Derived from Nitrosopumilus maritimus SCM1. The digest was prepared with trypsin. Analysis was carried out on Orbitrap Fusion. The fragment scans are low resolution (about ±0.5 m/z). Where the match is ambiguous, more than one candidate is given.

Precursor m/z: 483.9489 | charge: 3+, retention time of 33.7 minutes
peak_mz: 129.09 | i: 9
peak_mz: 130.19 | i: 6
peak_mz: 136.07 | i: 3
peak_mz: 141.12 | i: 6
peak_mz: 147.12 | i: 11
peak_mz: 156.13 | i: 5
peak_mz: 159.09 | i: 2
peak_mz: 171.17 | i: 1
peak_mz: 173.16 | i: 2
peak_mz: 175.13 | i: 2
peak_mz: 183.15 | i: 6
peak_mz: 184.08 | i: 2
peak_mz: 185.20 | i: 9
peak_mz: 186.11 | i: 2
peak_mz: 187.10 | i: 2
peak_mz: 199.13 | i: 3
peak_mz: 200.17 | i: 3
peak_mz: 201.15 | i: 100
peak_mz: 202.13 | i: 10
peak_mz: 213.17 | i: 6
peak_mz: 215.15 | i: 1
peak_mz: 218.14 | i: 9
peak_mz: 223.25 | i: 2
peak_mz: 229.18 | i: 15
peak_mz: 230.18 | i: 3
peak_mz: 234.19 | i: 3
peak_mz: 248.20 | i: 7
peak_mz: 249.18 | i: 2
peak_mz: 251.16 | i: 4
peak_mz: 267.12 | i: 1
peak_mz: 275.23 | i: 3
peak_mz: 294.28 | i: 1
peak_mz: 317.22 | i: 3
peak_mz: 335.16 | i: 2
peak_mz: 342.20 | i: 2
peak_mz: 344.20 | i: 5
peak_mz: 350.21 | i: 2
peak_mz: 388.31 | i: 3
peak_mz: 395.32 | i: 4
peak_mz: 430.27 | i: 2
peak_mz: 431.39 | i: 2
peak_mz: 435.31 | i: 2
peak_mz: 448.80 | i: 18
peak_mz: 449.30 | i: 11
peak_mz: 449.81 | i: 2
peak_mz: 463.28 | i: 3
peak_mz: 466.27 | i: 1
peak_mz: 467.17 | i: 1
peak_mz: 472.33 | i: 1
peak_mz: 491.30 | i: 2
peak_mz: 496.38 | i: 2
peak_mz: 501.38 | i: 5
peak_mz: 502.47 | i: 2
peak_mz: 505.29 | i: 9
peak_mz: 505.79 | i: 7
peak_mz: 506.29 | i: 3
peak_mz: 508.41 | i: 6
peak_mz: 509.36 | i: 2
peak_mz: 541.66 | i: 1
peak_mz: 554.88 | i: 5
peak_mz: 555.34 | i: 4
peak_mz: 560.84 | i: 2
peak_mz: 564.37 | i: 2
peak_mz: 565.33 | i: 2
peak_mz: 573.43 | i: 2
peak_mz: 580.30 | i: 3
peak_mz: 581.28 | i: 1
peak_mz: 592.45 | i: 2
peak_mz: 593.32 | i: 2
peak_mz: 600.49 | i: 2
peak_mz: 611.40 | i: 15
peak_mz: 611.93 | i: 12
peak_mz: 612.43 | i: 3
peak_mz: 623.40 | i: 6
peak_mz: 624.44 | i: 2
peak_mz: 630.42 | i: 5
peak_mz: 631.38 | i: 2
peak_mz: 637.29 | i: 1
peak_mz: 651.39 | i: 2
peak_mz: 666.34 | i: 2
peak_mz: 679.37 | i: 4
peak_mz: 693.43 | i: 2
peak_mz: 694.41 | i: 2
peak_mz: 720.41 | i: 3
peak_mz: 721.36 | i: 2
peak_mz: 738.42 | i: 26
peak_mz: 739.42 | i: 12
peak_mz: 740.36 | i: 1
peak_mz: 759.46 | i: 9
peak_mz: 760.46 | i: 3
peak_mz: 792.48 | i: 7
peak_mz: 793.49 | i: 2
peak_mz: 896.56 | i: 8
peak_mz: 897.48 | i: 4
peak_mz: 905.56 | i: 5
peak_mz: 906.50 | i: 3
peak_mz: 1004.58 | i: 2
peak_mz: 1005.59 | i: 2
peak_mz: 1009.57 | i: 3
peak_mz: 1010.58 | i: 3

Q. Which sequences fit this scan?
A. DILVLHEEALVAK - 0.99

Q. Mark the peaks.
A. 129.09 y1-H2O, 147.12 y1, 200.17 y2-H2O, 201.15 a2, 218.14 y2, 229.18 b2, 317.22 y3, 448.80 y8^2, 501.38 y5, 502.47 y5 iso1, 505.29 y9^2, 554.88 y10^2, 611.40 y11^2, 630.42 y6, 631.38 y6 iso1, 759.46 y7, 760.46 y7 iso1, 896.56 y8, 897.48 y8 iso1, 1009.57 y9

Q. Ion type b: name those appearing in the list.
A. b2.

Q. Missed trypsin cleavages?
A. The peptide contains none.